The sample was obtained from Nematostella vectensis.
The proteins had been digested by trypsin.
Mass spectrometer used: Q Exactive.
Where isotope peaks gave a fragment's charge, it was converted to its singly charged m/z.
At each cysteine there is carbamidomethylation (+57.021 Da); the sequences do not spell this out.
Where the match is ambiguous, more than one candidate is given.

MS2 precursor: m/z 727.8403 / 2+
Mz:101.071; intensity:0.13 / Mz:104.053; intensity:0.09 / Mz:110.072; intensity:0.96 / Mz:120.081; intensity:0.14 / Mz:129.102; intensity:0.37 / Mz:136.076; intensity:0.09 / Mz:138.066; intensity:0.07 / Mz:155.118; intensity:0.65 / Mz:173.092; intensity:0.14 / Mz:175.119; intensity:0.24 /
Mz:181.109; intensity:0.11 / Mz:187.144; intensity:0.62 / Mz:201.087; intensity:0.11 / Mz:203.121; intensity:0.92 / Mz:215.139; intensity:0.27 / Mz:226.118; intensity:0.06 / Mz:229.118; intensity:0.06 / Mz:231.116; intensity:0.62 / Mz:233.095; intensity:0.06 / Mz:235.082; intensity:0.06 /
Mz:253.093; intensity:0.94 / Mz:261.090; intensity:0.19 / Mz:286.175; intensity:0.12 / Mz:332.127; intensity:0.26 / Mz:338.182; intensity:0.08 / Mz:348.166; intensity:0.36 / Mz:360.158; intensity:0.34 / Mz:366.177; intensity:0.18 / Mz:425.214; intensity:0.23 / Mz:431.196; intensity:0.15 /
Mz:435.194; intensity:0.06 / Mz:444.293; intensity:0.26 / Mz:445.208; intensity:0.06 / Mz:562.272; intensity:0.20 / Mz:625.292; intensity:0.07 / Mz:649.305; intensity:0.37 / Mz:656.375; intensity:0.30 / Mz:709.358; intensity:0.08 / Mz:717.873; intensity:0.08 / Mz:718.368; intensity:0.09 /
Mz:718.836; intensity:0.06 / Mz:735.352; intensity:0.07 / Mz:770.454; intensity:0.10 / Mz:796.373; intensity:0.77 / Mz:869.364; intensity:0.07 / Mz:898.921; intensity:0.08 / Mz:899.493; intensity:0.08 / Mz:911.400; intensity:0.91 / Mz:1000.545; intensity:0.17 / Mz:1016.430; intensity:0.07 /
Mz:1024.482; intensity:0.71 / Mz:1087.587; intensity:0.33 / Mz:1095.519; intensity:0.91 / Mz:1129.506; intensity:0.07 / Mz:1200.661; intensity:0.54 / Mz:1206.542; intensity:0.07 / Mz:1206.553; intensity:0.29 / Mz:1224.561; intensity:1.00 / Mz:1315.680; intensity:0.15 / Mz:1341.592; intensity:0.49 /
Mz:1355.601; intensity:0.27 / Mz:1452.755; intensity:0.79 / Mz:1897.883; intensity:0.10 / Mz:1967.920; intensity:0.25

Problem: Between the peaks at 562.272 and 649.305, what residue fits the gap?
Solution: The step is 87.033; serine (S) has residue mass 87.032 and matches it.

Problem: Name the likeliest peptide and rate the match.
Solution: VMEALDFSHSYR (prob. 99%)

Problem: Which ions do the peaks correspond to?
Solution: 104.053 = immonium M | 110.072 = immonium H | 120.081 = immonium F | 136.076 = immonium Y | 173.092 = internal EA-CO | 175.119 = y1 | 201.087 = internal EA | 203.121 = a2 | 229.118 = internal LD | 231.116 = b2 | 233.095 = internal ME-CO | 261.090 = internal ME | 332.127 = internal MEA | 338.182 = y2 | 360.158 = b3 | 425.214 = y3 | 431.196 = b4 | 445.208 = internal MEAL | 562.272 = y4 | 649.305 = y5 | 718.836 = parent-H2O²⁺ | 796.373 = y6 | 911.400 = y7 | 1024.482 = y8 | 1095.519 = y9 | 1206.553 = y10-H2O | 1224.561 = y10 | 1355.601 = y11

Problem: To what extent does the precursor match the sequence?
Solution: Computed m/z 727.8403, giving 0.0 ppm error.